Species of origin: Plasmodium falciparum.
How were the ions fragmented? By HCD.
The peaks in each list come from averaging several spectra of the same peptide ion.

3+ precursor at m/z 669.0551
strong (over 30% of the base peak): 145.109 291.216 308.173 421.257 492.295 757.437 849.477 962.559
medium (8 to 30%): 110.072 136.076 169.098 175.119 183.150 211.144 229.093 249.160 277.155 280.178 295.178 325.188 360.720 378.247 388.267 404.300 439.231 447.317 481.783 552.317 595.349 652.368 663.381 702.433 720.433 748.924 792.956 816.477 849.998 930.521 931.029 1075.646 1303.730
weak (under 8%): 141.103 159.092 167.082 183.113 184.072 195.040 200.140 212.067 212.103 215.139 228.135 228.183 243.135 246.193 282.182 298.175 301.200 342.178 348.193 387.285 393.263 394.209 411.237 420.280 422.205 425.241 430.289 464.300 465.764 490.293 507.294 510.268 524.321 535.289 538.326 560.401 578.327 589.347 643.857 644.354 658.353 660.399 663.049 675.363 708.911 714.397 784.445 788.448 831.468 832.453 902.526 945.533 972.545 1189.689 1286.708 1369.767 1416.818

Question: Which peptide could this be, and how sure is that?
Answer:
  [iTRAQ4plex]-YIAPINNILEC[Carbamidomethyl]IK[iTRAQ4plex]R	confident, 99%

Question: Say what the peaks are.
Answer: imm Y at 136.076, int. AP-CO at 141.103, intact tag at 145.109, int. AP at 169.098, y1 at 175.119, int. PI-CO at 183.150, int. IN-CO at 200.140, int. PI at 211.144, int. LE-CO at 215.139, int. IN at 228.135, int. NN at 229.093, int. LE at 243.135, a1 at 280.178, int. IAP at 282.182, b1 at 308.173, int. PIN at 325.188, int. INN at 342.178, y4++ at 360.720, a2 at 393.263, b2 at 421.257, y5++ at 425.241, y2-NH3 at 430.289, int. PINN at 439.231, y2 at 447.317, a3 at 464.300, y6++ at 481.783, b3 at 492.295, y7++ at 538.326, int. PINNI at 552.317, y3 at 560.401, b4 at 589.347, y8++ at 595.349, y9-NH3++ at 643.857, y9-NH3++ iso1 at 644.354, y9++ at 652.368, parent-H2O+++ at 663.049, parent-NH3+++ at 663.381, int. EC[Carbamidomethyl]IK[iTRAQ4plex] at 675.363, b5 at 702.433, y10++ at 708.911, y4 at 720.433, y11-NH3++ at 748.924, y11++ at 757.437, y12-NH3++ at 784.445, y12++ at 792.956, b6 at 816.477, y5-H2O at 831.468, y5-NH3 at 832.453, y5 at 849.477, a7 at 902.526, b7 at 930.521, y6-NH3 at 945.533, y6 at 962.559, y7 at 1075.646, y8 at 1189.689, y9-NH3 at 1286.708, y9 at 1303.730, y10 at 1416.818